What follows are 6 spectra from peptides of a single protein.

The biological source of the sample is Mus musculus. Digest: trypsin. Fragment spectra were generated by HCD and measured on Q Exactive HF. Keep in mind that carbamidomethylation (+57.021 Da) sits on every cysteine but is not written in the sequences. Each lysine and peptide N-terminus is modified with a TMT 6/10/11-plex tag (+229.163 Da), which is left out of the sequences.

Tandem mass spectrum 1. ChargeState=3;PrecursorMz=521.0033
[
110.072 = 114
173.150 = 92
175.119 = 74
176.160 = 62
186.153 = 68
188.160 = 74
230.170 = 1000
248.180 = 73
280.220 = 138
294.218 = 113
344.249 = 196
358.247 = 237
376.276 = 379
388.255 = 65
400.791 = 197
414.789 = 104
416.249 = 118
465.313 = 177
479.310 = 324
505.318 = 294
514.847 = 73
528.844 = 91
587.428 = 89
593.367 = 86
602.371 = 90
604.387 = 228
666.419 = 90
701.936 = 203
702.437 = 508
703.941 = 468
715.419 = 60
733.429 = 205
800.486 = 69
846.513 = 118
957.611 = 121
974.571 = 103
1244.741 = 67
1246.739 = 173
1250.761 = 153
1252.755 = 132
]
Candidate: KQLEVEK, probability 0.99
What each peak is:
230.170	tag ion
294.218	b1^2+
358.247	b2^2+
376.276	y1
414.789	b3^2+
479.310	b4^2+
505.318	y2
528.844	b5^2+
587.428	b1
593.367	b6^2+
604.387	y3
715.419	y4-18
733.429	y4
846.513	y5
957.611	b4
974.571	y6

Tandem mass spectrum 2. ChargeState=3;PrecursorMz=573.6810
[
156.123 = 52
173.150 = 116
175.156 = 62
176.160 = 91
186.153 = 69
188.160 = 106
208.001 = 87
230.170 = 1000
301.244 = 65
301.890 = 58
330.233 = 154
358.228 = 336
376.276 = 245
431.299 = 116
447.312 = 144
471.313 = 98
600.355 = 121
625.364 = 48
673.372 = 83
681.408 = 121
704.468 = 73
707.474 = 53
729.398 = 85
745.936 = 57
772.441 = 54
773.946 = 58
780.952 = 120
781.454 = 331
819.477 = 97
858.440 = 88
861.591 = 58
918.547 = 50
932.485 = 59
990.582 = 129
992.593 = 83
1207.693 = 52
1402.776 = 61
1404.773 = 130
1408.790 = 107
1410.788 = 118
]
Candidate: QLEEEGKAK, probability 0.99
What each peak is:
230.170	tag ion
330.233	a1
358.228	b1
376.276	y1
431.299	y4^2+
447.312	y2
471.313	b2
600.355	b3
673.372	int EEGK
681.408	y8^2+
729.398	b4
858.440	b5
861.591	y4

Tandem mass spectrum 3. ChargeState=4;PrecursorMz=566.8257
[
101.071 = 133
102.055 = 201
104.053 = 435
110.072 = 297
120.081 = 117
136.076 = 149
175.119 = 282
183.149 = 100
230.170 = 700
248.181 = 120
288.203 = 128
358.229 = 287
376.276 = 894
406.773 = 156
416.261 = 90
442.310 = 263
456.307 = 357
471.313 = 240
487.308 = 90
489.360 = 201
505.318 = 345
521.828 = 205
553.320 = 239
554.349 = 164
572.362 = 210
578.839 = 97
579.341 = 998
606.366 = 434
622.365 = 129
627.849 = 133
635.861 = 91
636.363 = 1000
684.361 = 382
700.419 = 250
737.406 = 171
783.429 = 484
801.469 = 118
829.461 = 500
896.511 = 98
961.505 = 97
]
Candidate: KAPGVMDNPLVMHQLR, probability 0.99
What each peak is:
101.071	imm. Q
104.053	imm. M
110.072	imm. H
175.119	y1
230.170	tag ion
288.203	y2
406.773	b4^2+
416.261	y3
456.307	b5^2+
521.828	b6^2+
553.320	y4
579.341	b7^2+
627.849	b8-17^2+
636.363	b8^2+
684.361	y5
783.429	y6
896.511	y7

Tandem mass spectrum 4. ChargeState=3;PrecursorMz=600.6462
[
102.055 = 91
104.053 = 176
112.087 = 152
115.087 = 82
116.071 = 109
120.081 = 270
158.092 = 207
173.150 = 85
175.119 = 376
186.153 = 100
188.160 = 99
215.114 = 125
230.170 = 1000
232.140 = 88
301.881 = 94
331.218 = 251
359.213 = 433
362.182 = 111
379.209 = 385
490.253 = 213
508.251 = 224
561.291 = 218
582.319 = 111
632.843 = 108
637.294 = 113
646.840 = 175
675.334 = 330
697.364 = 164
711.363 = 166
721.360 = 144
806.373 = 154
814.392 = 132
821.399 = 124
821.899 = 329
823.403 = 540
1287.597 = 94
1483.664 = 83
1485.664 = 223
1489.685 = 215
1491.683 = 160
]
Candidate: EMANMKEEFGR, probability 0.99
What each peak is:
102.055	imm. E
104.053	imm. M
112.087	imm. R-17
120.081	imm. F
158.092	y1-17
175.119	y1
215.114	y2-17
230.170	tag ion
232.140	y2
331.218	a1
359.213	b1
362.182	y3-17
379.209	y3
490.253	b2
508.251	y4
561.291	b3
582.319	b6^2+
637.294	y5
646.840	b7^2+
675.334	b4
711.363	b8^2+
721.360	y10^2+
806.373	b5

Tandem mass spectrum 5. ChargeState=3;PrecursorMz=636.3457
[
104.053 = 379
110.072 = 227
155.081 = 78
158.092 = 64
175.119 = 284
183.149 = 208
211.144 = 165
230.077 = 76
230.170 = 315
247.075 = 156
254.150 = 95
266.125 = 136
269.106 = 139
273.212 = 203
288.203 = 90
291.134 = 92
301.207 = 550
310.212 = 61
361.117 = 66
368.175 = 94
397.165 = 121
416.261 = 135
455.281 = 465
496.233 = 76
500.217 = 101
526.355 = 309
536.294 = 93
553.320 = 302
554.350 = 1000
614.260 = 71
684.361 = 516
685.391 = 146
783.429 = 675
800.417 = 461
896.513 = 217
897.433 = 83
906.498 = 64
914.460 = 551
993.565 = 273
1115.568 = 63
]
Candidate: APGVMDNPLVMHQLR, probability 0.99
What each peak is:
104.053	imm. M
110.072	imm. H
155.081	int PG
158.092	y1-17
175.119	y1
183.149	int PL-28
211.144	int PL
230.077	int DN
230.170	tag ion
247.075	int MD
254.150	int PGV
266.125	int HQ
269.106	int MH
273.212	a1
288.203	y2
301.207	b1
310.212	int PLV
361.117	int MDN
368.175	int VMH
397.165	int MHQ
416.261	y3
455.281	b3
496.233	int VMHQ
500.217	int PGVMD
526.355	a4
536.294	y4-17
553.320	y4
554.350	b4
614.260	int PGVMDN
684.361	y5
685.391	b5
783.429	y6
800.417	b6
896.513	y7
897.433	b7-17
914.460	b7
993.565	y8

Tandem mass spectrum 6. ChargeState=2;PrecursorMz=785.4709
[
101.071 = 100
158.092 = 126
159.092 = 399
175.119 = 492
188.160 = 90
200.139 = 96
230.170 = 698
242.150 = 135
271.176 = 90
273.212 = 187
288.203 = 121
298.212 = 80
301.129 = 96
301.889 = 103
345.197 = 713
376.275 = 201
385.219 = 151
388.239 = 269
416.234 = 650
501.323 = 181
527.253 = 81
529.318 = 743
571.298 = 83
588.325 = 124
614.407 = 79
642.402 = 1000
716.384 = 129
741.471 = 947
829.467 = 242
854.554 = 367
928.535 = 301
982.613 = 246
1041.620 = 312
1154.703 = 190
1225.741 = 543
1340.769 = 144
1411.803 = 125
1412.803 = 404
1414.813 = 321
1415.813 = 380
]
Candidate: DALLVIQWNIR, probability 0.99
What each peak is:
101.071	imm. Q
158.092	y1-17
159.092	imm. W
175.119	y1
230.170	tag ion
242.150	int IQ
271.176	y2-17
288.203	y2
298.212	int ALL
301.129	int WN
345.197	b1
385.219	y3-17
388.239	a2
416.234	b2
501.323	a3
529.318	b3
571.298	y4-17
588.325	y4
614.407	a4
642.402	b4
716.384	y5
741.471	b5
829.467	y6
854.554	b6
928.535	y7
982.613	b7
1041.620	y8
1154.703	y9
1225.741	y10

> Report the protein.
Myosin-6 (Myh6, Q02566).